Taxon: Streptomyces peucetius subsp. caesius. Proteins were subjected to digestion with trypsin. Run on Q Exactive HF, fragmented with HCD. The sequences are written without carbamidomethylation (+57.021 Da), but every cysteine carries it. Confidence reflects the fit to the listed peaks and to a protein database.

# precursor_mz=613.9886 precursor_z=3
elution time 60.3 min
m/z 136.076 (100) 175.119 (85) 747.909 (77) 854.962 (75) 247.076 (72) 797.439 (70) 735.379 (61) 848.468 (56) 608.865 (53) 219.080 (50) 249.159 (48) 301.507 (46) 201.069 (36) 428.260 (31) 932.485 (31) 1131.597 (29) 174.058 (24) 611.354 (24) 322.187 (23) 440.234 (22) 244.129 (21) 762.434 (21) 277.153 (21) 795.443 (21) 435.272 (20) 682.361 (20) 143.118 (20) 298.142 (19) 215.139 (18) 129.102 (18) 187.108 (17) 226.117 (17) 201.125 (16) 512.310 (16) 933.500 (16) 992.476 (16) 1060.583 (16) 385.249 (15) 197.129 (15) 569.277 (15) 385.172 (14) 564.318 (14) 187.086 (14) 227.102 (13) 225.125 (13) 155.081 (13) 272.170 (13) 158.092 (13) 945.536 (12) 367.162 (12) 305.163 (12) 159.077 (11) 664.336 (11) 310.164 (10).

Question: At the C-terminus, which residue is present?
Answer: R, that is, arginine.

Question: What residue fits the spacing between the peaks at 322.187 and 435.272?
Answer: Here the gap is 113.085, a match for leucine or isoleucine (L/I) with its residue mass of 113.084.

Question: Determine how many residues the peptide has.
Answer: 15 residues in total.

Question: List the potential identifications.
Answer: MDVYDRLVLGNEIFR
Confidence: firm

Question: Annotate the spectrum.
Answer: 175.12 -> y1+ | 322.19 -> y2+ | 435.27 -> y3+ | 564.32 -> y4+ | 735.38 -> y6+ | 848.47 -> y7+ | 608.87 -> y10++ | 747.91 -> y12++ | 797.44 -> y13++ | 854.96 -> y14++ | 247.08 -> b2+ | 992.48 -> b8+ | 158.09 -> y1-NH3+ | 305.16 -> y2-NH3+ | 219.08 -> a2+ | 136.08 -> immonium Y